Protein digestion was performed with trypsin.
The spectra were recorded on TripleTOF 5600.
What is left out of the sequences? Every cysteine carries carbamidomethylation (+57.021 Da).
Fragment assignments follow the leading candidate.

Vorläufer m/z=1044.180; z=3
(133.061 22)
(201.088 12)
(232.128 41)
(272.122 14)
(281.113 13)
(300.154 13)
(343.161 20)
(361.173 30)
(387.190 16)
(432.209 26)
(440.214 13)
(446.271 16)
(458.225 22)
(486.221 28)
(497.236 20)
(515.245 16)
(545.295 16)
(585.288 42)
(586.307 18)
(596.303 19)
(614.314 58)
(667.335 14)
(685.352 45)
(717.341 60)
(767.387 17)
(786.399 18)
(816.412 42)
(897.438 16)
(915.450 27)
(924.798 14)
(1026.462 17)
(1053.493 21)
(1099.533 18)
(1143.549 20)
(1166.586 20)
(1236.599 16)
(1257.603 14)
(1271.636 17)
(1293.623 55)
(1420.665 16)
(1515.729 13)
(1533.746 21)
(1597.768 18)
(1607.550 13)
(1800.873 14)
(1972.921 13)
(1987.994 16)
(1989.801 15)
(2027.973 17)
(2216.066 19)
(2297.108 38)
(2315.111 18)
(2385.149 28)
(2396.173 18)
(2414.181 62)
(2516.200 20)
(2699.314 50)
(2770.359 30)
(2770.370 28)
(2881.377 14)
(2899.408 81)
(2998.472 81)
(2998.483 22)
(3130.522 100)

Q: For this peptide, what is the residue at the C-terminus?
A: Asparagine [N].

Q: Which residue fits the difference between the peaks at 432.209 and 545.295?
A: The interval measures 113.086 and matches leucine or isoleucine (L/I), residue mass 113.084.

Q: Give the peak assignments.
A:
133.061	y(1)
232.128	y(2)
361.173	y(3)
432.209	y(4)
545.295	y(5)
717.341	y(7)
816.412	y(8)
1597.768	y(16)
1987.994	y(19)
387.190	b(4)
458.225	b(5)
515.245	b(6)
614.314	b(7)
685.352	b(8)
786.399	b(9)
915.450	b(10)
1143.549	b(12)
1257.603	b(13)
1420.665	b(14)
1533.746	b(15)
2027.973	b(20)
2216.066	b(22)
2315.111	b(23)
2414.181	b(24)
1293.623	b(26)++
2699.314	b(27)
2770.359	b(28)
2899.408	b(29)
2998.472	b(30)
343.161	y(3)-H2O
440.214	b(5)-H2O
497.236	b(6)-H2O
596.303	b(7)-H2O
667.335	b(8)-H2O
897.438	b(10)-H2O
1026.462	b(11)-H2O
1515.729	b(15)-H2O
1099.533	b(22)-H2O++
2297.108	b(23)-H2O
2396.173	b(24)-H2O
2881.377	b(29)-H2O
3130.522	p
201.088	int AE
272.122	int VGD
300.154	int LAD

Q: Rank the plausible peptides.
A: SLADAGVATEEVNYINAHATSTVVGDLAEVN
Confidence: firm
Competing matches: none in contention

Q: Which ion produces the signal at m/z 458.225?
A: The ion at m/z 458.225 is b(5), corresponding to the first 5 residues (SLADA), charge 1+.